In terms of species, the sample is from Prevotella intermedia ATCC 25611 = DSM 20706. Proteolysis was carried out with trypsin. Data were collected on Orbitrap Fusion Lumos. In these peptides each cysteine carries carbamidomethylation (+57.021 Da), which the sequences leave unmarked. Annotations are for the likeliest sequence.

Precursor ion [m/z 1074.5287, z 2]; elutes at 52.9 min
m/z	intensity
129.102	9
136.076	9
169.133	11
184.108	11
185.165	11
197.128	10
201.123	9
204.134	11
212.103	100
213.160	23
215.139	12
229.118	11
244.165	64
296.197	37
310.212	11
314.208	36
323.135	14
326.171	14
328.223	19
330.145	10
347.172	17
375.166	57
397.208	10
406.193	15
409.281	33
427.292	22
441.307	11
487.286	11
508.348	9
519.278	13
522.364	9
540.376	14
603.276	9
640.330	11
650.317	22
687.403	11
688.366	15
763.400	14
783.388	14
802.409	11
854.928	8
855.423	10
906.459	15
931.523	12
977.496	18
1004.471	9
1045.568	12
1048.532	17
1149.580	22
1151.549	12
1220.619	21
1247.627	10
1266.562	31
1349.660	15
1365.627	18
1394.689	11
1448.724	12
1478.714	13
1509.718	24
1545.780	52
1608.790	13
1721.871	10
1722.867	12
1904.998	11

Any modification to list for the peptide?
Yes. Modification entry: methylation on E13.

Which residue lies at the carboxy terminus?
Lysine, symbol K.

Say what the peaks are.
204.134 is y(2) +GK; 406.193 is y(4) +SD; 519.278 is y(5) +L; 650.317 is y(6) +M; 763.400 is y(7) +I; 906.459 is y(8) +E[Methyl]; 977.496 is y(9) +A; 1048.532 is y(10) +A; 1149.580 is y(11) +T; 1220.619 is y(12) +A; 1349.660 is y(13) +E; 1448.724 is y(14) +V; 1545.780 is y(15) +P; 854.928 is y(16)++ +Y; 229.118 is b(2) +VE; 326.171 is b(3) +P; 603.276 is b(5) +NY; 129.102 is y(1)-H2O; 201.123 is a(2); 375.166 is internal PNY; 397.208 is internal PVEA; 136.076 is imm. Y; 855.423 is y(16)++ isotope

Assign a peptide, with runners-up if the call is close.
VEPNYPVEATAAE[Methyl]IMLSDGK
Assignment confidence: highly likely

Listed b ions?
b2, b3 and b5.

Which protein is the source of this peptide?
Tetratricopeptide repeat protein (CUC04_04770, A0A2G9IG65), residues 165 to 184; the same sequence is also encoded elsewhere (other genes: 9).

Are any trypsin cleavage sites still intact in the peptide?
None were missed.

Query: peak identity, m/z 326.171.
m/z: 326.171 | Ion: b(3) | Description: the first 3 residues (VEP), charge 1+